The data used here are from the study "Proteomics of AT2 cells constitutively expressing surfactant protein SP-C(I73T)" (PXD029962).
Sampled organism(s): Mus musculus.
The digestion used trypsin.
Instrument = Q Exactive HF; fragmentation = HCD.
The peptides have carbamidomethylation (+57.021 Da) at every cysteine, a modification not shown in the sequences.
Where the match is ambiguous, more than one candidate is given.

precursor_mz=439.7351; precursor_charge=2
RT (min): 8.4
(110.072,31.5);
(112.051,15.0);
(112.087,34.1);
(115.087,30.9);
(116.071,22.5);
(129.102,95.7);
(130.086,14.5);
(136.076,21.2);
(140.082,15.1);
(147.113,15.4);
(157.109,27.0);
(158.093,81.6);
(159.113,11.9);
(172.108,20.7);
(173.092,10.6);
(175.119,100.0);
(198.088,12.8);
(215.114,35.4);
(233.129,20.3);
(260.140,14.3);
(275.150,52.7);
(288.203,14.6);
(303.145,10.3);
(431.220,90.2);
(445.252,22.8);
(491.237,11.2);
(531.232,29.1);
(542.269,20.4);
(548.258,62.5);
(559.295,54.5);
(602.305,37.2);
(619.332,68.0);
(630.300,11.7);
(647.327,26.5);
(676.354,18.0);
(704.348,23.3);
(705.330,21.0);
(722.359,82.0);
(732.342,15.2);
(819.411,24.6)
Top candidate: RYNGGVGR (very strong, 99%)
Formula: C36H59N15O11
Calculated mass: 877.4518 Da
Precursor mass error: +4.3 ppm
Bond coverage: 7 of 7
Protein match: Large ribosomal subunit protein uL22 (Rpl17, Q9CPR4)
Neutral mass: 877.456 Da
Order not fixed by the main ion series: none
Peak annotations:
  112.087 imm R-NH3
  136.076 imm Y
  157.109 y1-H2O
  158.093 y1-NH3
  175.119 y1
  215.114 y2-NH3
  303.145 b2-NH3
  431.220 p-NH3^2
  445.252 y5
  491.237 b4
  531.232 b5-NH3
  542.269 y6-NH3
  548.258 b5
  559.295 y6
  619.332 a6
  630.300 b6-NH3
  647.327 b6
  676.354 a7
  704.348 b7
  705.330 y7-NH3
  722.359 y7